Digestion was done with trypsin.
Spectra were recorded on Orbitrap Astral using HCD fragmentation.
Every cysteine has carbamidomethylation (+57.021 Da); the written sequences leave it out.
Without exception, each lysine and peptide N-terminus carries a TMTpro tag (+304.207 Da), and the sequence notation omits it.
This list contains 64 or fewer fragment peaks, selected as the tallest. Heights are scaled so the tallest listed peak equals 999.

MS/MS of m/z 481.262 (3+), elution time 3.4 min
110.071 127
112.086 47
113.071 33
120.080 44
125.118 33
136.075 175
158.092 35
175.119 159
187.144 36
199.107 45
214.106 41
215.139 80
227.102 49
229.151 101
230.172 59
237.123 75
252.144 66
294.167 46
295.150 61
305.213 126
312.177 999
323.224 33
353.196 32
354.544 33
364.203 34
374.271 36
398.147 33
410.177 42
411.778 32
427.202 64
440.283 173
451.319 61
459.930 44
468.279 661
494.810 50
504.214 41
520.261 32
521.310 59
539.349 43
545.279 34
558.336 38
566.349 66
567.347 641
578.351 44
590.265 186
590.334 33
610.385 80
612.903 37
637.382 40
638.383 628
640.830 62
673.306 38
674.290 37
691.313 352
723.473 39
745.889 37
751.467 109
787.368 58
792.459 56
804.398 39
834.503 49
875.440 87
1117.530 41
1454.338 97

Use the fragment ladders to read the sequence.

The 3+ precursor ion, m/z 481.262, has neutral mass 1440.764 Da.

For the y series, read from the C-terminus and start from water plus a proton (19.018):
y1 175.119: +156.101 = R
y2 312.177: +137.058 = H
y3 427.202: +115.025 = D
y4 590.265: +163.063 = Y
y5 691.313: +101.048 = T
y6 804.398: +113.085 = L/I
y7 875.440: +71.042 = A
Last y ion to MH+: 566.33 = a mass that would fit V + Y, after taking off the terminal +304.21

b series from the N-terminal end, starting value H+ (1.007):
b1 468.279: +467.272 = Y with the terminal +304.21
b2 567.347: +99.068 = V
b3 638.383: +71.036 = A
b4 751.467: +113.084 = L/I

Match: YVALTYDHR, calculated mass 1440.769 Da. The steps do not tell L from I, so the letters chosen there are not shown by the ladders.

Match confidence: 0.99
Fragment assignments: y(1) = 175.119, y(2) = 312.177, y(3) = 427.202, y(3)++ = 214.106, y(4) = 590.265, y(5) = 691.313, y(6) = 804.398, y(7) = 875.440, b(1) = 468.279, b(2) = 567.347, b(3) = 638.383, b(4) = 751.467, y(1)-NH3 = 158.092, y(2)-H2O = 294.167, y(2)-NH3 = 295.150, y(3)-NH3 = 410.177, y(5)-H2O = 673.306, y(5)-NH3 = 674.290, y(6)-NH3 = 787.368, b(5)-H2O = 834.503, a(1) = 440.283, a(2) = 539.349, a(3) = 610.385, a(4) = 723.473, int LT-CO = 187.144, int LT = 215.139, H immonium = 110.071, R-NH3 immonium = 112.086, Y immonium = 136.075, cleaved tag = 305.213